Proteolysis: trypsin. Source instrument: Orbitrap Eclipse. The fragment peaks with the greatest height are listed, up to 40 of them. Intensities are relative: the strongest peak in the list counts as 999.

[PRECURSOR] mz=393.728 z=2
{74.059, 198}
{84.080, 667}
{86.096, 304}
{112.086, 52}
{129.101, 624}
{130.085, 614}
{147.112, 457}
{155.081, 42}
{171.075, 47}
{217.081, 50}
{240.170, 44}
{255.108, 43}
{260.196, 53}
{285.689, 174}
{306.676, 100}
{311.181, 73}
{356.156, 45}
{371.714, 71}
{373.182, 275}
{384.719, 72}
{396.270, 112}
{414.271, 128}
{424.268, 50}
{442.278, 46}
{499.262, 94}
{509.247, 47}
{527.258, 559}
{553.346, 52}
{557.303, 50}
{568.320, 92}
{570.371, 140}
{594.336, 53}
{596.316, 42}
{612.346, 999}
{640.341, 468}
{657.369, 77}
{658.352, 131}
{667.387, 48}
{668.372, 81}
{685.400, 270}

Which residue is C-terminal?
K, that is, lysine.

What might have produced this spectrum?
TDRPGLK (confidence 0.99)

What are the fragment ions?
74.059 a(1); 84.080 immonium K-NH3; 86.096 immonium L/I; 112.086 immonium R-NH3; 129.101 y(1)-H2O; 130.085 y(1)-NH3; 147.112 y(1); 155.081 PG internal; 217.081 b(2); 260.196 y(2); 285.689 y(5)++; 311.181 RPG internal; 356.156 b(3)-NH3; 373.182 b(3); 384.719 p-H2O++; 414.271 y(4); 424.268 RPGL internal; 499.262 a(5); 509.247 b(5)-H2O; 527.258 b(5); 553.346 y(5)-NH3; 570.371 y(5); 612.346 a(6); 640.341 b(6); 667.387 y(6)-H2O; 668.372 y(6)-NH3; 685.400 y(6)

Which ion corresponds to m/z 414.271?
Identity of m/z 414.271: y(4) - the last 4 residues (PGLK), charge 1+.

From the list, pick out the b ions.
b2, b3, b5 and b6.

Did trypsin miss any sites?
Missed sites: 0.

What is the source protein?
Dense granule protein 3 (GRA3, B6KEU8), residues 130 to 136.